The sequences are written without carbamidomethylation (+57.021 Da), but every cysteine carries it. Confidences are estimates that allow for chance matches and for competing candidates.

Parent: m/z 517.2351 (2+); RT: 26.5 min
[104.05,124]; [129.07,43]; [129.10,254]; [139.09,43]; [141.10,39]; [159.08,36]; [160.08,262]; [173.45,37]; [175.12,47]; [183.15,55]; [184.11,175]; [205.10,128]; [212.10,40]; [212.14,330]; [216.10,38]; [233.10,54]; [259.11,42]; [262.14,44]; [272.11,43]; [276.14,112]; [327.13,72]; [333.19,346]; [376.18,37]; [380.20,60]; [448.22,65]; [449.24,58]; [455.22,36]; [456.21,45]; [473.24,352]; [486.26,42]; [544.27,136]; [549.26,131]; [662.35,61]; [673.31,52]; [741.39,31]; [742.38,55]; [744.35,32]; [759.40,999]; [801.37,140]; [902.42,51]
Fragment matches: y2 (262.14), y3 (376.18), y4 (473.24), y5 (544.27), y6 (673.31), y7 (744.35), y8 (801.37), y9 (902.42), b2 (233.10), y1-H2O (129.10), y4-H2O (455.22), y4-NH3 (456.21), b3-H2O (272.11), a2 (205.10), internal-PND (327.13), imm(M) (104.05)
Peptide: MTGAEAPNDK
Estimated confidence: very strong, 99%
Calculated mass: 1032.4546 Da | Share of listed intensity explained: 34% | Precursor neutral mass: 1032.456 Da | Order taken from the database: D9-K10

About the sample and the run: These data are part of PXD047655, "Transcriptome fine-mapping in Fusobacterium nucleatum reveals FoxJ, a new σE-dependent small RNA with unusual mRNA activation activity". The sample was prepared from Fusobacterium nucleatum subsp. nucleatum ATCC 23726. Sample conditions: strain: ATCC 23726; material: cells; genome: NZ_CP028109.1. Proteolytic enzyme: trypsin. Which instrument and fragmentation? Orbitrap Fusion and HCD.